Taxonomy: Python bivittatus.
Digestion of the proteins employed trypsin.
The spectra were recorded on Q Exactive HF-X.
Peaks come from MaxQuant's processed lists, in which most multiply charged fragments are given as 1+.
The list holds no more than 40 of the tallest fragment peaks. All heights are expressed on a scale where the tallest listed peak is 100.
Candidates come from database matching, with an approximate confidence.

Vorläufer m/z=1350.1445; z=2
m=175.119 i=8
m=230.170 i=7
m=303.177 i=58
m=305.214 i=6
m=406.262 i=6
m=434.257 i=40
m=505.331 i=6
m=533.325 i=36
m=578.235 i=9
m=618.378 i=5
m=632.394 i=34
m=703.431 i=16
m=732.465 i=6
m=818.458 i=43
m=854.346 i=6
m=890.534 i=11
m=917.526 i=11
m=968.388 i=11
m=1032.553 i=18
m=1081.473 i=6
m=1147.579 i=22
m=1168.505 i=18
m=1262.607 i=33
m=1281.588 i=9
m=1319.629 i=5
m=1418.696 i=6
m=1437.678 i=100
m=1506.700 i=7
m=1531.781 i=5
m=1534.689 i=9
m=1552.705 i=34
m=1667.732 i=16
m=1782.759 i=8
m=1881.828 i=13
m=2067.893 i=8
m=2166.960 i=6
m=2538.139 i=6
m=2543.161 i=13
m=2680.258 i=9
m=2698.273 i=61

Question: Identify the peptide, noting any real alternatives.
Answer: [TMTpro]-EVVADVDDN[Deamidated]GVISLNFEC[Carbamidomethyl]DQR - firm, 99%

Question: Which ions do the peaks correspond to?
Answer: 175.119 = y1; 303.177 = y2; 578.235 = y4; 854.346 = y6; 968.388 = y7; 1081.473 = y8; 1168.505 = y9; 1281.588 = y10; 1437.678 = y12; 1552.705 = y13; 1667.732 = y14; 1782.759 = y15; 1881.828 = y16; 2067.893 = y18; 2166.960 = y19; 434.257 = b1; 533.325 = b2; 632.394 = b3; 703.431 = b4; 818.458 = b5; 917.526 = b6; 1032.553 = b7; 1147.579 = b8; 1262.607 = b9; 1319.629 = b10; 1418.696 = b11; 1531.781 = b12; 1534.689 = y13-H2O; 406.262 = a1; 505.331 = a2; 305.214 = whole tag

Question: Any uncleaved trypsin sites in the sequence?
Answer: No missed sites.

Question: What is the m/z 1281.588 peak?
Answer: The ion y10 accounts for m/z 1281.588: the last 10 residues (ISLNFECDQR), charge 1+.